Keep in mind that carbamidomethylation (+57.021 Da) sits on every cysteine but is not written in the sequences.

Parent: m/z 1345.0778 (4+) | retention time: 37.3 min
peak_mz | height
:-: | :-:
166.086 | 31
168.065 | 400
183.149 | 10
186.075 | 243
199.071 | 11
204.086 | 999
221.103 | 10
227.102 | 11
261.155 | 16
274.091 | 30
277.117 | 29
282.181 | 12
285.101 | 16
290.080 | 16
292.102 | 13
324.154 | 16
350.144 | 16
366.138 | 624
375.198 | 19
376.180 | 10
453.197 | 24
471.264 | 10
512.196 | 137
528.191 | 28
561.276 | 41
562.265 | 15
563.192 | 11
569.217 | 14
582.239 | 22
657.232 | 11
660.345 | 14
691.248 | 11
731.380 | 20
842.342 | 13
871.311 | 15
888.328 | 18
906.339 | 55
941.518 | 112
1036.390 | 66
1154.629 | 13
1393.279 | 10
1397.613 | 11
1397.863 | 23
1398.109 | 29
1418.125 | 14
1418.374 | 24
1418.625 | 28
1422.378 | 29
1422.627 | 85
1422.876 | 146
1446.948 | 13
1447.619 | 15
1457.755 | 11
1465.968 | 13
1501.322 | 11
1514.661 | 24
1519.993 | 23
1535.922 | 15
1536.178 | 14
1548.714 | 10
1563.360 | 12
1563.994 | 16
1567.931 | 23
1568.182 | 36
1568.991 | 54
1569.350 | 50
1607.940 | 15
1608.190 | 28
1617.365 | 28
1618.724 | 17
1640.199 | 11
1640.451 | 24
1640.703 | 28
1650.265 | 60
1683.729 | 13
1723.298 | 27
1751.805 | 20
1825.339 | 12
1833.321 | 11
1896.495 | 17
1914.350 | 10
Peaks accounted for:
261.16 y3 +GGK
375.20 y4 +N
561.28 y5 +W
660.35 y6 +V
731.38 y7 +A
941.52 y9 +PI
471.26 y9^2
1154.63 y11 +NV
1457.76 y14 +TAM
285.10 b2 +M(+15.99)H
563.19 b4 +YD
691.25 b5 +Q
906.34 b7 +SQ
221.10 b2-CH4SO
842.34 b7-CH4SO
888.33 b7-H2O
168.07 ox HexNAc-2H2O
186.08 ox HexNAc-H2O
204.09 ox HexNAc
366.14 ox HexHexNAc
512.20 ox HexHexNAcFuc
528.19 ox Hex2HexNAc
1548.71 Y0^2
1650.27 Y1^2
1723.30 Y1+Fuc^2
1751.81 Y2^2
282.18 PIA internal
Call: M(+15.99)HYDQSQPPYYNVTAMNVPIAVWNGGK, glycosylated (about 2280 Da of glycan, composition uncertain), taking the precursor as the M+1 isotope peak
Estimated probability: 0.90
Precursor neutral mass: 5376.282 Da

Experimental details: Peptides were produced with trypsin as the protease. How were the ions fragmented? By HCD.